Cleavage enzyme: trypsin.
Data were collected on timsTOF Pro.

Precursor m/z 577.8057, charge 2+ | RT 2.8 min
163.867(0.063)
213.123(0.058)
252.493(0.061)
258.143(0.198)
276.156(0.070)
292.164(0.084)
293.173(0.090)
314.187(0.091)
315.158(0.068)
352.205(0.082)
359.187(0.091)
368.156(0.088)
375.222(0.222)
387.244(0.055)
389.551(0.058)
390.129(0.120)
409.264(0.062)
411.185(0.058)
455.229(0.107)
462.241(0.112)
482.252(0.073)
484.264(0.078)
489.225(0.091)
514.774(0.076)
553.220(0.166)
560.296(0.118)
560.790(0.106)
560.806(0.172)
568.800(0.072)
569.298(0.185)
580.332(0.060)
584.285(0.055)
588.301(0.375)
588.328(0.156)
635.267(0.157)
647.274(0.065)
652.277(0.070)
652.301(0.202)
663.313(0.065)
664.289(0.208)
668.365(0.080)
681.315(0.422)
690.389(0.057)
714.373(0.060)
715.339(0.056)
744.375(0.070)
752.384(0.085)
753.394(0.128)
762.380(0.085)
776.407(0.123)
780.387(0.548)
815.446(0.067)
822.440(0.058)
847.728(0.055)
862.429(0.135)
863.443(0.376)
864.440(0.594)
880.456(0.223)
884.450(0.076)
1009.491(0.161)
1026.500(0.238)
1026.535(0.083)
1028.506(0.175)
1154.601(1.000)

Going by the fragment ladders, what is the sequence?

From precursor m/z 577.8057 and charge 2+, the neutral mass comes to 1153.597 Da.

From the C-terminus, the y series, with water plus one proton (19.018) as its origin:
y2 276.156: +257.138 = a mass that would fit E + K, or R + T
y3 375.222: +99.066 = V
y5 588.328: +213.106 = a mass that would fit G + R, or N + V
y7 776.407: +188.079 = a mass that would fit G + M, or S + T
y8 863.443: +87.036 = S
y9 1026.500: +163.057 = Y
Subtracting the last y ion from MH+: 128.10 = K

Reading from the N-terminal end, the b series starts at a proton (1.007):
b2 292.164: +291.157 = a mass that would fit K + Y
b? 681.315: +389.151 = a gap of unknown composition
b? 780.387: +99.072 = V
Remainder from the last b ion to MH+ minus water: 356.21 = a gap of unknown composition

From b 681.315, y 588.328 and the neutral mass: 114.03 = N

The steps fix KYS[gap 188.079]NVV[gap 257.138], where a mass stands for residues that they leave open.

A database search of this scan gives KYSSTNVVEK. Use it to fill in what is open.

ST accounts for the 188.079 gap (calc. 188.080).
EK accounts for the 257.138 gap (calc. 257.138).
The whole peptide comes to 1153.598 Da, against 1153.597 measured.

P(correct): 0.99
Peak labels:
258.143 → y_2-H2O
276.156 → y_2
292.164 → b_2
375.222 → y_3
568.800 → precursor-H2O²⁺
569.298 → precursor-NH3²⁺
588.328 → y_5
663.313 → b_6-H2O
664.289 → b_6-NH3
681.315 → b_6
762.380 → b_7-H2O
776.407 → y_7
780.387 → b_7
862.429 → b_8-NH3
863.443 → y_8
1009.491 → y_9-NH3
1026.500 → y_9
1154.601 → precursor